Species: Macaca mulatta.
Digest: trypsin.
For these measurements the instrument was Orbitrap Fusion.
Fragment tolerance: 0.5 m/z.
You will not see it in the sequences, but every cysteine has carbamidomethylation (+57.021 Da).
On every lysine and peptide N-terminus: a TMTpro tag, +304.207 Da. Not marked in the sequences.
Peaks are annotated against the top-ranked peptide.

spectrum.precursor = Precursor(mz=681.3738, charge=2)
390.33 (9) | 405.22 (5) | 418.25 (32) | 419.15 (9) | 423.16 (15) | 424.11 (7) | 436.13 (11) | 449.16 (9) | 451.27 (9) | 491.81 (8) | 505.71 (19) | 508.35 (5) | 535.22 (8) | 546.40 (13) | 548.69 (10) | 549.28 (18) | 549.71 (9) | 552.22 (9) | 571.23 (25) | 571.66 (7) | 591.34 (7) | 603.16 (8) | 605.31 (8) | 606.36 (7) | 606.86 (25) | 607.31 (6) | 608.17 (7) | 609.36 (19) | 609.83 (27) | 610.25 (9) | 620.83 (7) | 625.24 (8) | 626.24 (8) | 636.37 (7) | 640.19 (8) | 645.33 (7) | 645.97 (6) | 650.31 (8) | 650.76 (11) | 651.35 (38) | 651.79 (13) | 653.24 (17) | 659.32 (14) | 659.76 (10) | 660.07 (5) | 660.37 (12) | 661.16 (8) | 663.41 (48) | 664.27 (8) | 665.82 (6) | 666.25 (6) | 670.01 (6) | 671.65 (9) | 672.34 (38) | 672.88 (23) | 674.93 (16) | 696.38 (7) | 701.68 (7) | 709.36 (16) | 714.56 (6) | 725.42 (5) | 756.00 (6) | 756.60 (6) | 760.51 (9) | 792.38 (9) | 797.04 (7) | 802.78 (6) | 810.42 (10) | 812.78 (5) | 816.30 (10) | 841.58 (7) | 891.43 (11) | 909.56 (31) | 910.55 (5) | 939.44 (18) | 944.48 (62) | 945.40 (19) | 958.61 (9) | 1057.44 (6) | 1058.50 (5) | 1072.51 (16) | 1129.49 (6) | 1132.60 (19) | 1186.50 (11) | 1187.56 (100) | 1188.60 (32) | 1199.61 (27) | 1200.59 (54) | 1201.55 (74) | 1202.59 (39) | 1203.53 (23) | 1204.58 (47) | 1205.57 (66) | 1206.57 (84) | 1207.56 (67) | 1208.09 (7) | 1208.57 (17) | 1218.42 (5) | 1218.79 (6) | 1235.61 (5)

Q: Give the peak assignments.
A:
ion	m/z
y4	552.22
y5 +T	653.24
y6 +Y	816.30
y7 +Q	944.48
b1 +I	418.25
b2 +Q	546.40
b3 +Y	709.36
b4 +T	810.42
b5 +V	909.56
b6 +Y	1072.51
b7 +D	1187.56
y3-NH3	436.13
y4-NH3	535.22
y5-NH3	636.37
b4-H2O	792.38
b5-H2O	891.43
a1	390.33
precursor-H2O^2	672.34
b1 13C	419.15
b5 13C	910.55
y7 13C	945.40
b7 13C	1188.60

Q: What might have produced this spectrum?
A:
#1 IQYTVYDR: very high

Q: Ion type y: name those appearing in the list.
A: y4, y5, y6 and y7.

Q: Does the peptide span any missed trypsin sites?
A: No missed sites.

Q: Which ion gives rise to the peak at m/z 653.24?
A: It is y5 at m/z 653.24: the last 5 residues (TVYDR), charge 1+.